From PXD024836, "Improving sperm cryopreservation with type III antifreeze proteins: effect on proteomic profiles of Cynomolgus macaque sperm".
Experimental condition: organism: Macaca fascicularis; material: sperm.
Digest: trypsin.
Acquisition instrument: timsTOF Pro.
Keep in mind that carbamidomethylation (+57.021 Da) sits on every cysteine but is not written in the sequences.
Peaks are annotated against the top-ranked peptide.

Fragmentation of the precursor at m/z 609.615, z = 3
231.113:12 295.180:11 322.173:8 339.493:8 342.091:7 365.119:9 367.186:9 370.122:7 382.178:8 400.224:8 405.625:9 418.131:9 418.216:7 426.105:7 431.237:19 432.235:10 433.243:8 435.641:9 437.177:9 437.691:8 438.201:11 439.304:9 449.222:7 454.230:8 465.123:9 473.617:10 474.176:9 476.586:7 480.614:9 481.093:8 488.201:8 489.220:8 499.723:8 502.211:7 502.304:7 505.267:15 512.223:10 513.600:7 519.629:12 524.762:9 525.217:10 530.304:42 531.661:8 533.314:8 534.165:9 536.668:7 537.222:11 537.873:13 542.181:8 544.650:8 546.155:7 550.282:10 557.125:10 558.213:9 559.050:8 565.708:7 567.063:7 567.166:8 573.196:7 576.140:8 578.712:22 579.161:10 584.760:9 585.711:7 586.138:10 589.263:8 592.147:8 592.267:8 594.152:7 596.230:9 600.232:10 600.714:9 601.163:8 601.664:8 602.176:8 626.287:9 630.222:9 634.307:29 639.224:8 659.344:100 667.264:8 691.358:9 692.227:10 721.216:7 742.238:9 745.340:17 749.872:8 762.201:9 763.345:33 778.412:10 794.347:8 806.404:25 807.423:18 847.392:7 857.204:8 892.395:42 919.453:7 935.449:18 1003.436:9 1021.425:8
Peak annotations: 505.267 is y4; 634.307 is y5; 763.345 is y6; 382.178 is y6^2; 892.395 is y7; 1021.425 is y8; 584.760 is y9^2; 431.237 is b4; 530.304 is b5; 659.344 is b6; 806.404 is b7; 935.449 is b8; 400.224 is y3-H2O; 745.340 is y6-H2O; 437.691 is y7-H2O^2; 1003.436 is y8-H2O; 502.211 is y8-H2O^2; 502.304 is a5; 778.412 is a7
Proposed peptide: HT[Dehydrated]PLVEFEEEESDKR
Reliability: likely
Close rivals: none